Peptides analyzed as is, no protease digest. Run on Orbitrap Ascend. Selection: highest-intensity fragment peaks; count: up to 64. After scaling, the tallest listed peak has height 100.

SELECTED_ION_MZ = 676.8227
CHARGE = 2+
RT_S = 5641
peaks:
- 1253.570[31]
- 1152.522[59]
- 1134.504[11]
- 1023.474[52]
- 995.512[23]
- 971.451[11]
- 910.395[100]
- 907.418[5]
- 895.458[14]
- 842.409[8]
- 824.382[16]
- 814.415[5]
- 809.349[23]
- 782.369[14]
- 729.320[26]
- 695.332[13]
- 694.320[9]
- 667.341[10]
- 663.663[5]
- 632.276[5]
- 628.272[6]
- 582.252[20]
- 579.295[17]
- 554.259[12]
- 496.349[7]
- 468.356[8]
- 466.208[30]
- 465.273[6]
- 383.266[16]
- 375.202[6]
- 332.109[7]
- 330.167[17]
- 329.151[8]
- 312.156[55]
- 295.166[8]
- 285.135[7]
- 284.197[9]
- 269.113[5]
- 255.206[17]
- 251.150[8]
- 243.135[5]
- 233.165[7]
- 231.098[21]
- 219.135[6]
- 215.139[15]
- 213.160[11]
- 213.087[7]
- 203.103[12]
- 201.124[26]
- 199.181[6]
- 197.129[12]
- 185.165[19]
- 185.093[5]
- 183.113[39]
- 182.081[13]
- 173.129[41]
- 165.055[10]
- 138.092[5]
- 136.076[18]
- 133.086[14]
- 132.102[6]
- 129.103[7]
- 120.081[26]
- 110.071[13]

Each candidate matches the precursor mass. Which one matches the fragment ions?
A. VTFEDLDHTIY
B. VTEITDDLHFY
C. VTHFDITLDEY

It's B: VTEITDDLHFY.

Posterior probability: 99%
Labelled peaks: 110.071 [immonium H], 120.081 [immonium F], 136.076 [immonium Y], 173.129 [a2], 182.081 [y1], 183.113 [b2-H2O], 197.129 [internal IT-H2O], 201.124 [b2], 203.103 [internal TE-CO], 213.087 [internal TE-H2O], 215.139 [internal IT], 231.098 [internal TE], 243.135 [internal EI], 251.150 [internal LH], 285.135 [internal HF], 312.156 [b3-H2O], 329.151 [y2], 330.167 [b3], 332.109 [internal TDD], 466.208 [y3], 579.295 [y4], 694.320 [y5], 809.349 [y6], 910.395 [y7], 1023.474 [y8], 1134.504 [y9-H2O], 1152.522 [y9], 1253.570 [y10]